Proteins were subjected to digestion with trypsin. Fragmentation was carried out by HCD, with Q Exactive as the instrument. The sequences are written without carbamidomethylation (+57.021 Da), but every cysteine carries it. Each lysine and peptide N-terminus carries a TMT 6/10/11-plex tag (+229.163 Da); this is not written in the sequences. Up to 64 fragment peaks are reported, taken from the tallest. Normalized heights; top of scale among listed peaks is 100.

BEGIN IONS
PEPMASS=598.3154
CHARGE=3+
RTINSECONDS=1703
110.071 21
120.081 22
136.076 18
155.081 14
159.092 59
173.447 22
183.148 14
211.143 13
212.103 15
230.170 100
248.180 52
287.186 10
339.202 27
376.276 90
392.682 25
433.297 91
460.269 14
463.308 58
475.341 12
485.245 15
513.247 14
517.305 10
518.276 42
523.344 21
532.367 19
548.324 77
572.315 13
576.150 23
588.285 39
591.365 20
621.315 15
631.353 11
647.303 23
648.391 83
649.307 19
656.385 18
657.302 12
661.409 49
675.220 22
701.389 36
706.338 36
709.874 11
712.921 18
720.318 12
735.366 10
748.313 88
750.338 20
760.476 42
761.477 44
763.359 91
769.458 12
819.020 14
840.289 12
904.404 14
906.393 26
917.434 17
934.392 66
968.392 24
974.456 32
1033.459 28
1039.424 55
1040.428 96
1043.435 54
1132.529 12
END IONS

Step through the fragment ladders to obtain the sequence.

The neutral mass of the precursor (m/z 598.3154, 3+) is 1791.924 Da.

y series, C-terminal end first, starting from the mass of water plus a proton (19.018):
y1 376.276: +357.258 = K(+229.16)
y2 433.297: +57.021 = G
y3 548.324: +115.027 = D
y4 661.409: +113.085 = L/I
y5 760.476: +99.067 = V
The whole peptide (MH+) lies 1032.46 above the last y ion, matching unidentified residues

Start at 1.007 (a proton) and follow the b series from the N-terminus:
b ion 588.285: +587.278 = unidentified residues
b ion 748.313: +160.028 = C(+57.02)
b ion 934.392: +186.079 = W
b ion 1033.459: +99.067 = V
b ion 1132.529: +99.070 = V

Combined: [gap 587.278]CWVVLDGK. These steps give only the mass of each gap. Any L could be I.

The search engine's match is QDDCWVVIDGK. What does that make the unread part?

587.278 Da is [+229.1629]-QDD, whose residues add up to 587.275.
Peptide mass: 1791.923 Da (calculated).

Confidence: very strong
Labelled peaks:
230.170 intact tag
433.297 y2
376.276 y1
748.313 b4
548.324 y3
934.392 b5
159.092 imm W
661.409 y4
760.476 y5
588.285 b3
1033.459 b6
906.393 a5
720.318 a4
1132.529 b7